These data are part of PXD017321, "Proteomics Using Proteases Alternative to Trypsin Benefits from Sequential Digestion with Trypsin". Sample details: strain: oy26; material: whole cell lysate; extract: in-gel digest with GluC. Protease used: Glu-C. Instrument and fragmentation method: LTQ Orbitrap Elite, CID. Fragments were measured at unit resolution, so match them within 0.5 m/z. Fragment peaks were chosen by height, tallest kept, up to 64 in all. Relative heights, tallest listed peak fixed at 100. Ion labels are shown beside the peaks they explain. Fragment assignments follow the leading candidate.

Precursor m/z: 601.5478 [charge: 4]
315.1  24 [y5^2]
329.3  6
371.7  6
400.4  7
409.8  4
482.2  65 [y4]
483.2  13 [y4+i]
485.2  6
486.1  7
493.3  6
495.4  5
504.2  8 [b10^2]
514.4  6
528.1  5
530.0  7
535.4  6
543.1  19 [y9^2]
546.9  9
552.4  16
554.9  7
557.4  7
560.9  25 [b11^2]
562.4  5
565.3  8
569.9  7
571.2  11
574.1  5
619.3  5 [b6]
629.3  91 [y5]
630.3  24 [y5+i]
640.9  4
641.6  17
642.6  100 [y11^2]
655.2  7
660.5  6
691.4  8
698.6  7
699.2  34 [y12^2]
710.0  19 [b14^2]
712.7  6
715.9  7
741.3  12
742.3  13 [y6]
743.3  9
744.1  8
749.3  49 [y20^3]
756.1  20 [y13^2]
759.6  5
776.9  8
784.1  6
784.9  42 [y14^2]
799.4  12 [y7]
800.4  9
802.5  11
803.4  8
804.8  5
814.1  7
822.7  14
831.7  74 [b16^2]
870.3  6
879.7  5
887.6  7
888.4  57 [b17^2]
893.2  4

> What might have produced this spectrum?
GTTKC[+57.0215]AGC[+57.0215]GNLAKVWGLFGRSY, probability 99%

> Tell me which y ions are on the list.
y4, y5, y6, y7, y9, y11, y12, y13, y14 and y20.

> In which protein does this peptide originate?
Putative proline--tRNA ligase C19C7.06 (prs1, O60155), residues 695 to 716.

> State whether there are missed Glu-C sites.
No.

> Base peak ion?
The m/z 642.6 peak is y11^2, meaning the last 11 residues (AKVWGLFGRSY), charge 2+.